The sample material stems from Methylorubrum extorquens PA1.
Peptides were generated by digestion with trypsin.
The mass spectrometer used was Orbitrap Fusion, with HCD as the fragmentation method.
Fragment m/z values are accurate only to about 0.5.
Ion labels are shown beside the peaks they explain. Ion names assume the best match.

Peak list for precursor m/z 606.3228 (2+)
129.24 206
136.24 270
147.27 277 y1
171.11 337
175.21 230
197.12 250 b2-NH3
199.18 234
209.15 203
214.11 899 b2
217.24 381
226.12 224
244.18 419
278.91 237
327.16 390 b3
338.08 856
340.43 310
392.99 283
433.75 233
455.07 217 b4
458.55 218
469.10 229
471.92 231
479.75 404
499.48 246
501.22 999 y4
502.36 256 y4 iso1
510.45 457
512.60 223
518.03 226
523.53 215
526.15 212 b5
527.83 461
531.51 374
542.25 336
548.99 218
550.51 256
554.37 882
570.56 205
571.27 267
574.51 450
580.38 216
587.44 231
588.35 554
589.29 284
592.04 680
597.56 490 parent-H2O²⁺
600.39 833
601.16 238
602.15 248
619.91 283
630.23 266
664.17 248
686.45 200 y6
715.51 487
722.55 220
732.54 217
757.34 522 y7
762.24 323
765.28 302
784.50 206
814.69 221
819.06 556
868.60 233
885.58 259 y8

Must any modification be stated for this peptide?
No reportable modification.

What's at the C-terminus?
K = lysine.

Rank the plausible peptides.
VNLQAGQPEQK
Estimated probability: 0.99
Competing matches: none found

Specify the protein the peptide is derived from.
RND efflux transporter, MFP subunit (TK0001_5006, A0A2N9AW90), residues 285 to 295; the same sequence is also encoded elsewhere (other genes: 1).

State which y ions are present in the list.
y1, y4, y6, y7 and y8.

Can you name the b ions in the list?
b2, b3, b4 and b5.